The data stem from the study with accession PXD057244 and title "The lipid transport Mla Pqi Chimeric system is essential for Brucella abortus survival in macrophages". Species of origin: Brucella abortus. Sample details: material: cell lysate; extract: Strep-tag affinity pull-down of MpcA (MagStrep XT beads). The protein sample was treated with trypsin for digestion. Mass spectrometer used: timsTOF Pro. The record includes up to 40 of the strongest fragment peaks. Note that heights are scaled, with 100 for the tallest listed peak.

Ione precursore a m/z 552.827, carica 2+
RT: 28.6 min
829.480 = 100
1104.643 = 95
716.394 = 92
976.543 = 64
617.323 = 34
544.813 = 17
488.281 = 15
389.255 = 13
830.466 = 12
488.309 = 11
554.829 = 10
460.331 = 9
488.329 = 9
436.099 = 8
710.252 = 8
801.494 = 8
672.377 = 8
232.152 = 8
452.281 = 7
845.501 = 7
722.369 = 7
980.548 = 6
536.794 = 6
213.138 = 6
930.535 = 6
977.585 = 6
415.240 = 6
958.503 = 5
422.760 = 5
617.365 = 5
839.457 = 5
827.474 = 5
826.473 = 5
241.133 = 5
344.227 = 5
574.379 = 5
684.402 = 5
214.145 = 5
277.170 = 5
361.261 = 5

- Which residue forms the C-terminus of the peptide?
  R, arginine.

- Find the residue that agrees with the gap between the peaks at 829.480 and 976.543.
  It works out to 147.063, which fits phenylalanine (F) (residue mass 147.068).

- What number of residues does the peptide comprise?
  Residue count: 9.

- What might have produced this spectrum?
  {"KFIVEAIER": "very high"}

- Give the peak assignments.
  488.281 = y4, 617.323 = y5, 716.394 = y6, 829.480 = y7, 415.240 = y7^2, 976.543 = y8, 389.255 = b3, 488.329 = b4, 617.365 = b5, 801.494 = b7, 930.535 = b8, 361.261 = a3, 460.331 = a4, 1104.643 = precursor

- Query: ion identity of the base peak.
  Ion: y7. m/z: 829.480. Corresponds to the last 7 residues (IVEAIER), charge 1+.

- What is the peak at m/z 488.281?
  m/z: 488.281 | Ion: y4 | Description: the last 4 residues (AIER), charge 1+